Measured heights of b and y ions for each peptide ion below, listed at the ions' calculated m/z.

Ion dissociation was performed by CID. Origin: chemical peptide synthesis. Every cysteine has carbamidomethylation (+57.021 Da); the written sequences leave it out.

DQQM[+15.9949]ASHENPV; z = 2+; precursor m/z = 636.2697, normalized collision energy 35
215.139 <371> = y2
244.093 <17> = b2
298.145 <1> = y5++
329.182 <16> = y3
372.151 <11> = b3
377.180 <1> = y7++
407.661 <3> = b7++
458.225 <10> = y4
472.182 <3> = b8++
514.727 <36> = y9++
519.187 <25> = b4
529.204 <174> = b9++
577.730 <304> = b10++
578.756 <23> = y10++
590.224 <33> = b5
595.283 <77> = y5
677.256 <27> = b6
682.315 <45> = y6
753.353 <40> = y7
814.315 <33> = b7
900.388 <37> = y8
943.357 <42> = b8
1028.447 <32> = y9
1057.400 <999> = b9
1156.505 <1> = y10

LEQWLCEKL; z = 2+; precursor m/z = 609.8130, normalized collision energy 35
243.134 <379> = b2
260.197 <198> = y2
275.139 <2> = y4++
331.681 <12> = y5++
371.193 <475> = b3
389.239 <140> = y3
544.266 <167> = b8++
549.270 <933> = y4
553.271 <69> = y8++
557.272 <410> = b4
662.354 <604> = y5
670.356 <949> = b5
830.387 <256> = b6
848.433 <999> = y6
959.429 <662> = b7
976.492 <942> = y7
1087.524 <115> = b8
1105.535 <73> = y8

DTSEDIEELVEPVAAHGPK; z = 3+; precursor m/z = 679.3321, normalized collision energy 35
217.082 <28> = b2
219.627 <1> = y4++
244.166 <1> = y2
255.145 <1> = y5++
290.664 <1> = y6++
301.187 <4> = y3
304.114 <2> = b3
340.198 <1> = y7++
388.724 <21> = y8++
433.157 <9> = b4
438.246 <3> = y4
453.246 <13> = y9++
502.780 <22> = y10++
509.283 <6> = y5
548.183 <17> = b5
559.322 <14> = y11++
580.320 <10> = y6
623.843 <46> = y12++
661.268 <87> = b6
679.389 <1> = y7
688.364 <118> = y13++
744.906 <112> = y14++
776.441 <77> = y8
790.310 <4> = b7
802.420 <324> = y15++
866.941 <199> = y16++
868.405 <12> = b16++
896.915 <1> = b17++
905.484 <38> = y9
910.457 <999> = y17++
919.353 <3> = b8
945.442 <1> = b18++
1004.552 <10> = y10
1032.437 <7> = b9
1117.636 <3> = y11
1131.505 <4> = b10
1246.679 <1> = y12
1260.548 <2> = b11
1375.722 <1> = y13
1456.669 <1> = b13
1598.743 <1> = b15

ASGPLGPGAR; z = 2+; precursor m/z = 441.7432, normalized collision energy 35
159.076 <22> = b2
175.119 <24> = y1
216.098 <6> = b3
229.130 <3> = y5++
246.156 <7> = y2
285.672 <11> = y6++
303.178 <13> = y3
313.151 <13> = b4
334.198 <368> = y7++
362.709 <999> = y8++
400.230 <409> = y4
406.225 <121> = y9++
426.235 <200> = b5
457.252 <471> = y5
483.256 <138> = b6
570.336 <50> = y6
580.309 <5> = b7
637.330 <4> = b8
667.389 <65> = y7
708.367 <24> = b9
724.410 <98> = y8
811.442 <4> = y9